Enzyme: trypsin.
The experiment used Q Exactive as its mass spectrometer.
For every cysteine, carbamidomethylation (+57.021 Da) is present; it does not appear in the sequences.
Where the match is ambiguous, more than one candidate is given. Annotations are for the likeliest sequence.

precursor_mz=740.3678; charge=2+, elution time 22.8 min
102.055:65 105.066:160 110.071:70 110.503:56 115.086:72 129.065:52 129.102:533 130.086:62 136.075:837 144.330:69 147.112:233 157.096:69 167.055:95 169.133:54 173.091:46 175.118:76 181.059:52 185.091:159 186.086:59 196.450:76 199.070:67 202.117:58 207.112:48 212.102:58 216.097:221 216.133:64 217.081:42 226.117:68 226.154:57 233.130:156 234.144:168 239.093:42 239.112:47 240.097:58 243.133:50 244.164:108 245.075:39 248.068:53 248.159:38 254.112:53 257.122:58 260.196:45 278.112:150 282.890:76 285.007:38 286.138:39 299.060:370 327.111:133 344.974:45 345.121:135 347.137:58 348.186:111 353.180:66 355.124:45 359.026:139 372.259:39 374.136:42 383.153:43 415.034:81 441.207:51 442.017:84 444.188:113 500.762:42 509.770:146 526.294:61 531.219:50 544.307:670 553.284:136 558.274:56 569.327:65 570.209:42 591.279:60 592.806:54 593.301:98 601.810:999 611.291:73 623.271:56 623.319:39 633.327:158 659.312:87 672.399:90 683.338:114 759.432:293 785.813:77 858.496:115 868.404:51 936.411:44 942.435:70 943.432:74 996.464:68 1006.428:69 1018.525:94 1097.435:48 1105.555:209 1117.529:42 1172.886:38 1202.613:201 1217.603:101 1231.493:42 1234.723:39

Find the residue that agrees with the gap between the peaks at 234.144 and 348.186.
The gap equals 114.042 and corresponds to asparagine (N), which has a residue mass of 114.043.

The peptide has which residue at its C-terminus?
The residue is lysine (K).

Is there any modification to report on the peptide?
No, none to report.

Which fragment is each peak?
- 129.102: y1-H2O
- 130.086: y1-NH3
- 136.075: imm. Y
- 147.112: y1
- 157.096: PS-CO internal
- 185.091: PS internal
- 216.133: y2-H2O
- 226.154: KP internal
- 234.144: y2
- 248.068: SC internal
- 278.112: b3
- 327.111: PSC-H2O internal
- 345.121: PSC internal
- 347.137: SCV internal
- 348.186: y3
- 444.188: b5-H2O
- 500.762: y9-H2O(2+)
- 509.770: y9(2+)
- 526.294: y5-H2O
- 531.219: PSCVS internal
- 544.307: y5
- 553.284: y10(2+)
- 592.806: y11-H2O(2+)
- 593.301: y11-NH3(2+)
- 601.810: y11(2+)
- 659.312: PSCVSK internal
- 672.399: y6
- 683.338: y12(2+)
- 759.432: y7
- 858.496: y8
- 936.411: b9
- 1018.525: y9
- 1105.555: y10
- 1202.613: y11

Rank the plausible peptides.
GGYPSCVSKPVNSK [0.99]

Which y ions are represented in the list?
y1, y2, y3, y5, y6, y7, y8, y9, y10, y11 and y12.